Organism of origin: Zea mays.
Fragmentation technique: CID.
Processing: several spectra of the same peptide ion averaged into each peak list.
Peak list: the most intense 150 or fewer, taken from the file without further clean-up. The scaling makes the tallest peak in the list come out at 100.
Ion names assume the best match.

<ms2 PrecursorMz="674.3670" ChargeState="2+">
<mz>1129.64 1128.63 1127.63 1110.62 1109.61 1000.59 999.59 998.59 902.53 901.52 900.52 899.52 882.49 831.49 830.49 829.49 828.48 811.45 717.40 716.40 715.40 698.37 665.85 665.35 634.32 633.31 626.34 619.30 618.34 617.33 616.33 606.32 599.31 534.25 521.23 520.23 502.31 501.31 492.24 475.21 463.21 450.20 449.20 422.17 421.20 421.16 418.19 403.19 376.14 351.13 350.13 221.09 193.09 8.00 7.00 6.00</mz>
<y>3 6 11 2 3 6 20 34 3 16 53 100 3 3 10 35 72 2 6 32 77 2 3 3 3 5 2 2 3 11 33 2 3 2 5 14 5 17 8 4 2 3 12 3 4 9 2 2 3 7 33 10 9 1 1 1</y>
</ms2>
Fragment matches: 193.09 = a2, 221.09 = b2, 350.13 = b3, 351.13 = b3 iso1, 421.20 = a4, 449.20 = b4, 450.20 = b4 iso1, 463.21 = internal-YEVA, 492.24 = a5, 501.31 = y4, 502.31 = y4 iso1, 520.23 = b5, 521.23 = b5 iso1, 599.31 = y5-NH3, 616.33 = y5, 617.33 = y5 iso1, 618.34 = y5 iso2, 633.31 = b6, 634.32 = b6 iso1, 665.35 = p-H2O(2+), 665.85 = p-H2O(2+) iso1, 698.37 = y6-NH3, 715.40 = y6, 716.40 = y6 iso1, 717.40 = y6 iso2, 811.45 = y7-NH3, 828.48 = y7, 829.49 = y7 iso1, 830.49 = y7 iso2, 831.49 = y7 iso3, 882.49 = y8-NH3, 899.52 = y8, 900.52 = y8 iso1, 901.52 = y8 iso2, 902.53 = y8 iso3, 998.59 = y9, 999.59 = y9 iso1, 1000.59 = y9 iso2, 1109.61 = y10-H2O, 1110.62 = y10-H2O iso1, 1127.63 = y10, 1128.63 = y10 iso1, 1129.64 = y10 iso2
Top candidate: GYEVAIVDNLVR [very strong, 99%]
Modifications: none
Formula: C60H98N16O19
Calculated monoisotopic mass: 1346.7194 Da
Backbone bonds with an ion: 7 of 11
Stretches of unproven order: G1-Y2, N9-R12